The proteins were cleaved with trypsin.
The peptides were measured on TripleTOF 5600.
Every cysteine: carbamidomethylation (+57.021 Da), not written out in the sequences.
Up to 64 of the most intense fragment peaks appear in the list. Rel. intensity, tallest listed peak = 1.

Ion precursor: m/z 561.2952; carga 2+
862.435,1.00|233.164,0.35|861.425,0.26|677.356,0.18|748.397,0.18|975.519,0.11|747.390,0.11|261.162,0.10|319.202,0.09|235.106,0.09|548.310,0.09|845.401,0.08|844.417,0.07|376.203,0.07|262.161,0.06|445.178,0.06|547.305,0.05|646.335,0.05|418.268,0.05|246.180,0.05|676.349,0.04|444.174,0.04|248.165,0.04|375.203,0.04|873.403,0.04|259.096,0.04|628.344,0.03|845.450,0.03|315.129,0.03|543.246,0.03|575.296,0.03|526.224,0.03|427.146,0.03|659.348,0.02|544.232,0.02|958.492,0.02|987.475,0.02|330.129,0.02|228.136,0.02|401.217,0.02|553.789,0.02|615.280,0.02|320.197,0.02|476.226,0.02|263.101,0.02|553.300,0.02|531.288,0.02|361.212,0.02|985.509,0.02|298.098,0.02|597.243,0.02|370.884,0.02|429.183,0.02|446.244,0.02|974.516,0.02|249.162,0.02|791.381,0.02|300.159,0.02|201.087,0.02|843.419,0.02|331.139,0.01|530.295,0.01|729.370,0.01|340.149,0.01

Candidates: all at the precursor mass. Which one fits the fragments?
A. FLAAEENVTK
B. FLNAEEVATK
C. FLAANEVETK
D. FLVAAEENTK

B. Matching the b and y ions to the spectrum gives 4 for A, 11 for B, 4 for C and 4 for D.

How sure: 99%
Fragment annotation: y(2) (248.165), y(3) (319.202), y(4) (418.268), y(5) (547.305), y(6) (676.349), y(7) (747.390), y(8) (861.425), y(9) (974.516), b(2) (261.162), b(3) (375.203), b(4) (446.244), y(7)-H2O (729.370), y(8)-H2O (843.419), y(8)-NH3 (844.417), a(2) (233.164), internal EVA (300.159), internal NAE (315.129), internal AEE (330.129), internal NAEE (444.174)